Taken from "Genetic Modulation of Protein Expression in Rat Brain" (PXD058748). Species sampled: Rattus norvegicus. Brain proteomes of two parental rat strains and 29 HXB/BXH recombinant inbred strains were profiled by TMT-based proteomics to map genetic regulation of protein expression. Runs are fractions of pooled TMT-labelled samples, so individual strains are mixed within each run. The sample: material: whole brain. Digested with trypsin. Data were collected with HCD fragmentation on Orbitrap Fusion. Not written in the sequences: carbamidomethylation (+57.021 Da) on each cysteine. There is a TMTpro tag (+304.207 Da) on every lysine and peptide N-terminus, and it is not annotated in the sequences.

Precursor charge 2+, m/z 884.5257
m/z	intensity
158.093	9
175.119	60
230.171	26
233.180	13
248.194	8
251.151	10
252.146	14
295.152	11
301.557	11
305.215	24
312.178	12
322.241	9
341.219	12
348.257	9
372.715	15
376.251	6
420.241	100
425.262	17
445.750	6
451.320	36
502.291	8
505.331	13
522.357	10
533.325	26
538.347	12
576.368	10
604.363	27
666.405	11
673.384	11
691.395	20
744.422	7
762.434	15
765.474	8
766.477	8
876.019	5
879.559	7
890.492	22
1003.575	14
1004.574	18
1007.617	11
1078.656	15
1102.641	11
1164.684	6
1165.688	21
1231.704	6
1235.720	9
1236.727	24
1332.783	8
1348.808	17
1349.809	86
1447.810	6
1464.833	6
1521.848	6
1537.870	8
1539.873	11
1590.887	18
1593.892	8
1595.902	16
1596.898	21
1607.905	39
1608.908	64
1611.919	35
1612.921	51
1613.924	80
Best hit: DLASAQLVQILHR, probability 0.99
Error: +2.3 ppm; Share of listed intensity explained: 39%; Order taken from the database: none
Peak annotations:
158.093  y1-NH3
175.119  y1
295.152  y2-NH3
305.215  whole tag
312.178  y2
341.219  internal-QLV
420.241  b1
425.262  y3
505.331  a2
533.325  b2
538.347  y4
576.368  a3
604.363  b3
666.405  y5
673.384  b4-H2O
691.395  b4
744.422  b5-H2O
762.434  b5
765.474  y6
876.019  precursor-NH3^2
890.492  b6
1003.575  b7
1102.641  b8
1164.684  y10
1235.720  y11
1348.808  y12